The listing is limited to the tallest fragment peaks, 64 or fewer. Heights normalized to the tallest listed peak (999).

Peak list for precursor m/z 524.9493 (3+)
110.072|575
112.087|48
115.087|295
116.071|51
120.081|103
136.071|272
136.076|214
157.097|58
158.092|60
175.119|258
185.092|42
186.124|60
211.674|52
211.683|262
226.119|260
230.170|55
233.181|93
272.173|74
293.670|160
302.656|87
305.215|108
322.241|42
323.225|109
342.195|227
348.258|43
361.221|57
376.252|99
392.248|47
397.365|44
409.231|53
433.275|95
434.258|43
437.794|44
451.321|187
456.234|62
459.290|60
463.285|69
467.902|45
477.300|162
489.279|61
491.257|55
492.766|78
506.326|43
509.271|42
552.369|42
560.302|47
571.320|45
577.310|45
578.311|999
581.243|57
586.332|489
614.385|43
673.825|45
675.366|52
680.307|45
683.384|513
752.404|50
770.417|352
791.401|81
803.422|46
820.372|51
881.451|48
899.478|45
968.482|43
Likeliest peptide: [+304.2071]-ASDPQSPPQVSR (99%)
Mods: a TMTpro tag on the N-terminus
Chemical formula: C60[13C]7H110N18[15N]2O23
Monoisotopic mass: 1571.8228 Da
Mass error: +2.1 ppm
Matched intensity: 52%
Bond coverage: 10 of 11
Protein match: Serine/threonine-protein kinase TAO1 (Taok1, Q5F2E8)
Position in protein: 416-427
Taxon: Mus musculus
Fragment ions:
m/z 175.119: y1
m/z 361.221: y3
m/z 489.279: y4
m/z 586.332: y5
m/z 293.670: y5²⁺
m/z 683.384: y6
m/z 342.195: y6²⁺
m/z 770.417: y7
m/z 376.252: b1
m/z 463.285: b2
m/z 578.311: b3
m/z 675.366: b4
m/z 803.422: b5
m/z 158.092: y1-NH3
m/z 752.404: y7-H2O
m/z 881.451: y8-NH3
m/z 560.302: b3-H2O
m/z 348.258: a1
m/z 157.097: int(SP-CO)
m/z 185.092: int(SP)
m/z 226.119: int(PQ)
m/z 509.271: int(PPQVS)
m/z 112.087: immonium R-NH3
m/z 305.215: tag ion

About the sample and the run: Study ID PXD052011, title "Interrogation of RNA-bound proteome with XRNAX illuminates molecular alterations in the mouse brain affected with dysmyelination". Origin (species): Mus musculus. Conditions of this sample: material: whole brain. The protein sample was treated with trypsin for digestion. The peptide ions were fragmented by HCD; the mass spectrometer was Q Exactive HF-X.